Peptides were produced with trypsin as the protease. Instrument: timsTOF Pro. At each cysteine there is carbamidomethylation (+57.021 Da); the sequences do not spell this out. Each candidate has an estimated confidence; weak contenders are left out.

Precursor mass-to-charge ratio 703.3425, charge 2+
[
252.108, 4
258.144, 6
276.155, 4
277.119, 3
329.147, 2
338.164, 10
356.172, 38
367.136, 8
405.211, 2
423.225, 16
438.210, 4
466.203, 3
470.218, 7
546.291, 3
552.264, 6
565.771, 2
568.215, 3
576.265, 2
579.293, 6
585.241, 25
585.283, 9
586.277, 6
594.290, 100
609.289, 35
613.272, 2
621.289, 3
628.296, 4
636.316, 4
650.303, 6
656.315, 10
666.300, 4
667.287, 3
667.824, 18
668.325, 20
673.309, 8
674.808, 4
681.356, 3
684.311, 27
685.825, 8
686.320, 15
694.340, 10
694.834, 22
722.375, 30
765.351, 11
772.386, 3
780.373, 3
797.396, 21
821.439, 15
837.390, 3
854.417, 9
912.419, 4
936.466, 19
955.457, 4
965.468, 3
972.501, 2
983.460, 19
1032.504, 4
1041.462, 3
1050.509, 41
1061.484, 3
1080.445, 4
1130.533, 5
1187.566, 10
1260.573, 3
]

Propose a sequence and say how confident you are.
1. AFHNDVLGEFEK: 0.99

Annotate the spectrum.
252.108 int HN, 258.144 y2-H2O, 276.155 y2, 277.119 int EF, 329.147 int NDV, 338.164 b3-H2O, 356.172 b3, 367.136 int HND, 405.211 y3-H2O, 423.225 y3, 466.203 int HNDV, 470.218 b4, 552.264 y4, 565.771 b10²⁺, 568.215 b5-NH3, 585.241 b5, 585.283 y10-H2O²⁺, 594.290 y10²⁺, 609.289 y5, 621.289 b11-H2O²⁺, 656.315 a6, 666.300 b6-H2O, 667.287 b6-NH3, 667.824 y11²⁺, 668.325 y11²⁺ 13C, 684.311 b6, 694.340 parent-H2O²⁺, 694.834 parent-NH3²⁺, 722.375 y6, 780.373 b7-NH3, 797.396 b7, 821.439 y7, 837.390 b8-NH3, 854.417 b8, 936.466 y8, 983.460 b9, 1032.504 y9-H2O, 1050.509 y9, 1130.533 b10, 1187.566 y10